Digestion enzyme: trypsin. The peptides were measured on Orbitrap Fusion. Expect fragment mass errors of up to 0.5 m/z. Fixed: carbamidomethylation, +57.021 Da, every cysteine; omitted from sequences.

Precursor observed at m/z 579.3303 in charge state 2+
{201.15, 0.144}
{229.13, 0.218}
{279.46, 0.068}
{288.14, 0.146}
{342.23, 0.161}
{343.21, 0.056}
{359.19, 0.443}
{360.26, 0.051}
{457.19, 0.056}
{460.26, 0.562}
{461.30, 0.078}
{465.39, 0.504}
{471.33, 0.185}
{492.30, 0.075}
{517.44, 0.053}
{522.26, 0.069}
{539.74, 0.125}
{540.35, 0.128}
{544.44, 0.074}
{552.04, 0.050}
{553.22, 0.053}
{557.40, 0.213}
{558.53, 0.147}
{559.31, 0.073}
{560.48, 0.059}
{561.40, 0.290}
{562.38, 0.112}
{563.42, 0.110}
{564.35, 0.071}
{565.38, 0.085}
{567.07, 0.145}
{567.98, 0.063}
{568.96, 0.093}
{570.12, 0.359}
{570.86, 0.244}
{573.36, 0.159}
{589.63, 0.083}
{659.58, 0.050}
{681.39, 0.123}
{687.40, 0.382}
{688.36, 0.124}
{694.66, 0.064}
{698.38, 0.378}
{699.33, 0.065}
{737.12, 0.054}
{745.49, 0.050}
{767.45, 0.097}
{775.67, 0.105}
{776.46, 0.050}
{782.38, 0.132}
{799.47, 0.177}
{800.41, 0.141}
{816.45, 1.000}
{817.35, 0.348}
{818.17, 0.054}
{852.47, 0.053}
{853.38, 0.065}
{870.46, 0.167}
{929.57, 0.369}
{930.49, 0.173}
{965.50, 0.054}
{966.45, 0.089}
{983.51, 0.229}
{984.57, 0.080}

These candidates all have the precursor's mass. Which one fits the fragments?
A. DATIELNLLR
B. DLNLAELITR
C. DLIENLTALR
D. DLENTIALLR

Option C, DLIENLTALR. Count of matched b and y ions: 4 for A, 6 for B, 16 for C and 9 for D.

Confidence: near certain
What each peak is:
201.15  a2
229.13  b2
288.14  y2
342.23  b3
359.19  y3
360.26  y3 13C
460.26  y4
461.30  y4 13C
465.39  y8++
471.33  b4
570.12  precursor-H2O++
573.36  y5
681.39  b6-NH3
687.40  y6
688.36  y6 13C
698.38  b6
699.33  b6 13C
782.38  b7-NH3
799.47  b7 or y7-NH3
816.45  y7
817.35  y7 13C
852.47  b8-H2O
853.38  b8-NH3
870.46  b8
929.57  y8
930.49  y8 13C
965.50  b9-H2O
966.45  b9-NH3
983.51  b9
984.57  b9 13C